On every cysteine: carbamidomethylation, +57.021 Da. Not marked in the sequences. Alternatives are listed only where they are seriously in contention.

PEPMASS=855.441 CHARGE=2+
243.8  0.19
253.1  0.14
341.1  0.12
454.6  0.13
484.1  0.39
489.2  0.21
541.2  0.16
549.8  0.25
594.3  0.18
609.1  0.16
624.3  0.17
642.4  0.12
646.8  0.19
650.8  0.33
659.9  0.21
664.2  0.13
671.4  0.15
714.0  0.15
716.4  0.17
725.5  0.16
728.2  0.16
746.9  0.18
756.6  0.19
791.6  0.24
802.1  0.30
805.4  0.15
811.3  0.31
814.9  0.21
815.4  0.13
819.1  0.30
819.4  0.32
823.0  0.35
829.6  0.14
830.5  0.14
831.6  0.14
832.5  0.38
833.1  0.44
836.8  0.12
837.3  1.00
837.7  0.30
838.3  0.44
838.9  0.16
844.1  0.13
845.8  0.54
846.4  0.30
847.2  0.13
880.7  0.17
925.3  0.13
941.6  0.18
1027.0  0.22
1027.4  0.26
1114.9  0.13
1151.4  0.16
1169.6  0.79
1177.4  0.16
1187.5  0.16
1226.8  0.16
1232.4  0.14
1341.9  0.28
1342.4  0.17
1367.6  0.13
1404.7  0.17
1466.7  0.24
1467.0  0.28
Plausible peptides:
- RPDDGATNSALAPTVPK, fairly confident, 95%
Modified residues: none
Molecular formula: C72H120N22O26
Theoretical neutral mass: 1708.8744 Da
Explained intensity: 23%
Cleavages seen: 5 of 16
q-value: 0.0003
From protein: Superoxide dismutase copper/zinc binding domain-containing protein (AB1Y20_013071, A0AB34ILQ9)
Location: 193-209
Protein's organism: Prymnesium parvum
Peak annotations: y12 or b12 (1169.6), b4 (484.1), parent-H2O^2 (846.4), y14 (1341.9), y11^2 or b11^2 (549.8), b15 (1466.7), b6-H2O or y6-H2O (594.3), y13 (1226.8), b5 or y5 (541.2), y7 (725.5), b12-H2O (1151.4), y14^2 (671.4), b14 (1367.6), a3 (341.1)

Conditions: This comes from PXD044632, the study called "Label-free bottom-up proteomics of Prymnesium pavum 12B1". The biological source of the sample is Prymnesium parvum. Conditions of this sample: strain: 12B1; material: lyophilized cell pellet; extract: tryptic peptides (urea/SDS lysate). Proteolysis was carried out with trypsin. Run on Orbitrap Fusion, fragmented with CID. Fragments were measured at unit resolution, so match them within 0.5 m/z.